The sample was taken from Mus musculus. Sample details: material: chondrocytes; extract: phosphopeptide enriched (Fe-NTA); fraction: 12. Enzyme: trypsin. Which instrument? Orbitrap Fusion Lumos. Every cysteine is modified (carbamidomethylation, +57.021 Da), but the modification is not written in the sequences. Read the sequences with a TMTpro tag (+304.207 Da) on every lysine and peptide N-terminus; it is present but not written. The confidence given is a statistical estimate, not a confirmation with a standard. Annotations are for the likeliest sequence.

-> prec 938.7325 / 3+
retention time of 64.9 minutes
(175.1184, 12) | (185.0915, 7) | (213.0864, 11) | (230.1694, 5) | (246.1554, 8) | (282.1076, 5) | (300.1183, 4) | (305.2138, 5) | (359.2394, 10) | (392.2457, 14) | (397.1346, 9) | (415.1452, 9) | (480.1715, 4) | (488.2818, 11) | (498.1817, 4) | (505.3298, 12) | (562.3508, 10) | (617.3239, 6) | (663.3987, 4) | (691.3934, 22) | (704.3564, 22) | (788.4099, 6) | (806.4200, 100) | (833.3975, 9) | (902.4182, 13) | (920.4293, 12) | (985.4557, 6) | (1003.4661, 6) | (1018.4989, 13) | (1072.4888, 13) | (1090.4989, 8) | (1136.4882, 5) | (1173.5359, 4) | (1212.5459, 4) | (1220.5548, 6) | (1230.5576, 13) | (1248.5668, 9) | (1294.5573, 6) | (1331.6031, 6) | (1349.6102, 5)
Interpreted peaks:
y1 +R: 175.1184
y2 +A: 246.1554
y3 +L: 359.2394
y4 +E: 488.2818
y5 +E: 617.3239
y6 +S: 704.3564
y7 +E: 833.3975
y8 +S: 920.4293
b1 +S: 392.2457
b2 +L: 505.3298
b3 +G: 562.3508
b4 +E: 691.3934
b5 +D: 806.4200
b7 +PD: 1018.4989
b9 +SD: 1220.5548
y8-H2O: 902.4182
y9-CH4SO: 1003.4661
y10-H3PO4: 1136.4882
y12-H3PO4: 1294.5573
b5-H2O: 788.4099
a4: 663.3987
int DP-CO: 185.0915
int DP: 213.0864
int PDS-H2O: 282.1076
int PDS: 300.1183
int DPDS: 415.1452
whole tag: 305.2138
Call: SLGEDPDSDTTGTS(+79.97)M(+15.99)SESEELAR
Estimated probability: 55%
Not ruled out: SLGEDPDSDTTGTSM(+15.99)S(+79.97)ESEELAR (30%); SLGEDPDSDTTGT(+79.97)SM(+15.99)SESEELAR (5%)
Species: Mus musculus; Neutral mass: 2813.176 Da